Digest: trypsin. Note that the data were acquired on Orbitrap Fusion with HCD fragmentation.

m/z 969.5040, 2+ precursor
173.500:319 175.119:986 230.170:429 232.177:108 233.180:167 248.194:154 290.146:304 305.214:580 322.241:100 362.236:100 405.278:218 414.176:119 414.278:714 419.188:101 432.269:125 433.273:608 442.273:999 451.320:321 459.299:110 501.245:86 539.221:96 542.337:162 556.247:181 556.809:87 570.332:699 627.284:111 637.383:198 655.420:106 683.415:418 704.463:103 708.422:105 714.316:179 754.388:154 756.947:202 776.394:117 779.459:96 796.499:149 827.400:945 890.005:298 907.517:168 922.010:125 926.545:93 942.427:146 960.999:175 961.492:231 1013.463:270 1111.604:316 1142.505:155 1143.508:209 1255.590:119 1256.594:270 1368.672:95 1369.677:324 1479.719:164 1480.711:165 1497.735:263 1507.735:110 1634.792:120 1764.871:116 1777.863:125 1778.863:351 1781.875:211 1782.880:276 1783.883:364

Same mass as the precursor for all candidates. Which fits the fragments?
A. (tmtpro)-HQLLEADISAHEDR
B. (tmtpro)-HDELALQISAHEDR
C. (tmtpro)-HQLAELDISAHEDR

A, that is, (tmtpro)-HQLLEADISAHEDR. Counting the matched b and y ions gives 17 for A, 9 for B and 14 for C.

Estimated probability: 99%
Interpreted peaks: y1 at 175.12, y2 at 290.15, y3 at 419.19, y4 at 556.25, y5 at 627.28, y6 at 714.32, y7 at 827.40, y8 at 942.43, y9 at 1013.46, y10 at 1142.51, y11 at 1255.59, y12 at 1368.67, b1 at 442.27, b2 at 570.33, b3 at 683.42, b4 at 796.50, b7 at 1111.60, y4-NH3 at 539.22, y13-NH3 at 1479.72, a1 at 414.28, a2 at 542.34, a3 at 655.42, intact tag at 305.21, y10 isotope at 1143.51, y13-NH3 isotope at 1480.71